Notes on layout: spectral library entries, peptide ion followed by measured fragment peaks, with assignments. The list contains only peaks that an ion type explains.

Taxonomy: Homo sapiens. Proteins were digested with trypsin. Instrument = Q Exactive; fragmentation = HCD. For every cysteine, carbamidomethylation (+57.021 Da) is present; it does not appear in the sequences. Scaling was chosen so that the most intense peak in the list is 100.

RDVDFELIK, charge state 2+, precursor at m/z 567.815
84.045   14 imm. E-H2O / 84.082   32 imm. K-NH3 / 86.097   100 imm. L/I / 102.056   17 imm. E
112.087   4 imm. R-NH3 / 120.081   18 imm. F / 129.103   33 y_1-H2O / 130.087   28 y_1-NH3
147.113   32 y_1 / 260.197   6 y_2 / 469.203   4 b_4-NH3 / 486.231   28 b_4
633.301   13 b_5 / 734.349   11 a_6 / 745.316   4 b_6-NH3 / 762.343   40 b_6
847.427   12 a_7 / 875.424   21 b_7 / 960.504   5 y_8-H2O
P(correct): 99%